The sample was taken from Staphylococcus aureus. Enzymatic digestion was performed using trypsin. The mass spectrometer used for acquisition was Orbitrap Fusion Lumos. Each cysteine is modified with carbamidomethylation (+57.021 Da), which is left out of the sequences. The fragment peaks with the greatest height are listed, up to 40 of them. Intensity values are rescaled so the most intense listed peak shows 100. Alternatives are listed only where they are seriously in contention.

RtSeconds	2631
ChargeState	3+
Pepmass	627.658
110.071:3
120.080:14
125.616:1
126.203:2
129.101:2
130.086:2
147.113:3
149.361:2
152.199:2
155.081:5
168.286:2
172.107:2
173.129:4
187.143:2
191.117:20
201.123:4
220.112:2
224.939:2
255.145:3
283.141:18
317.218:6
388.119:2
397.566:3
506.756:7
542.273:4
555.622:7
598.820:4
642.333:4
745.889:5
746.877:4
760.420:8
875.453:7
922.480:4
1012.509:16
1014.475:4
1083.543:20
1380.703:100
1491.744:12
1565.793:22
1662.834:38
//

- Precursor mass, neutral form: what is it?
  In daltons, 1879.952, from (m/z − 1.00728) × 3.

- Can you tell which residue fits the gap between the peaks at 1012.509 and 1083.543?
  The gap is 71.034, which matches alanine (A), residue mass 71.037.

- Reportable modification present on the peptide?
  No.

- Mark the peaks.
  y1 at 147.113; y3 at 317.218; y7 at 760.420; y8 at 875.453; y9 at 1012.509; y9 2+ at 506.756; y10 at 1083.543; y10 2+ at 542.273; y11 2+ at 598.820; y12 2+ at 642.333; y13 at 1380.703; y15 at 1565.793; y16 at 1662.834; y1-H2O at 129.101; y1-NH3 at 130.086; y14-NH3 at 1491.744; y14-H2O 2+ at 745.889; a2 at 191.117; PG internal at 155.081; SI-CO internal at 173.129; SI internal at 201.123; PGQ internal at 283.141; Imm-H at 110.071; Imm-F at 120.080

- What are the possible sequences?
  AFPGQPSIAHDSNIEGLK - 0.99

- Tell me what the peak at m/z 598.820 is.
  The signal at m/z 598.820 corresponds to y11 2+, namely the last 11 residues (IAHDSNIEGLK), charge 2+.

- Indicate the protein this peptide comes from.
  NADH-dependent flavin oxidoreductase (ACR79_04775, A0A0D6HWT3), residues 71 to 88 (shared; other genes: 3).

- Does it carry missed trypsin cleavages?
  Zero.

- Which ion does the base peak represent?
  You are looking at y13 at m/z 1380.703, which corresponds to the last 13 residues (PSIAHDSNIEGLK), charge 1+.